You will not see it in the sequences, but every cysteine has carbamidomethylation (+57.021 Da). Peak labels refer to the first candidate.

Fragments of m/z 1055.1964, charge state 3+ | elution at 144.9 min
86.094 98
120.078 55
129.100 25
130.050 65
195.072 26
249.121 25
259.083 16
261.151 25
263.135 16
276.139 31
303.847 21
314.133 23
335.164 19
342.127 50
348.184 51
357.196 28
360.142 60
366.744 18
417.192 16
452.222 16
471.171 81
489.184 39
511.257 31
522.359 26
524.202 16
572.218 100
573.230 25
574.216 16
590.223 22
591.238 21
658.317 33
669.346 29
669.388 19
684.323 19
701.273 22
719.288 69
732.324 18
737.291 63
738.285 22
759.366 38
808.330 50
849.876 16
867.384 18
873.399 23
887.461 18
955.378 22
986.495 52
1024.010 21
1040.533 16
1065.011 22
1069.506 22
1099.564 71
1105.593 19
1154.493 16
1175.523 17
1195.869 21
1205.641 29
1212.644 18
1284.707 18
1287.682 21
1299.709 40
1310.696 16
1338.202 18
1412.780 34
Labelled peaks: y2 +NK at 261.151; y3 +S at 348.184; y4 +Y at 511.257; y5 +F at 658.317; y6 +T at 759.366; y7 +N at 873.399; y8 +I at 986.495; y9 +I at 1099.564; y10 +L at 1212.644; y11 +S at 1299.709; y12 +L at 1412.780; y22^2 at 1287.682; y23^2 +T at 1338.202; b1 +(ac)-S at 130.050; b3 +ET at 360.142; b4 +E at 489.184; b5 +T at 590.223; b6 +F at 737.291; b7 +A at 808.330; b10 +FQA at 1154.493; y1-H2O at 129.100; y21-NH3^2 at 1205.641; b3-H2O at 342.127; b4-H2O at 471.171; b5-H2O at 572.218; b6-H2O at 719.288; int. TF at 249.121; L/I immonium at 86.094; F immonium at 120.078
Call: (ac)-SETETFAFQAEINQLLSLIINTFYSNK
Assignment confidence: 99%
Calculated mass: 3162.5761 Da | Mass error: -2.8 ppm | Explained intensity: 65% | Bonds covered: 18 of 26 | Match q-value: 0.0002 | Protein match: Heat shock cognate protein 80 (L484_020213, W9RXY8) | Position in protein: 2-28 | Order not shown by the fragments: E2-T3, F8-A10, E11-L15, N26-K27

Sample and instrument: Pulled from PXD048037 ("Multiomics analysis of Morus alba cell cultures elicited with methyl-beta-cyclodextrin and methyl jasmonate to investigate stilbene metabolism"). Sample species: Morus alba. Conditions of this sample: material: suspension culture cells; extract: total protein, phenol extraction, tryptic digest; time: 72 h. The proteins underwent trypsin digestion. Run on 6550 iFunnel Q-TOF LC/MS, fragmented with CID.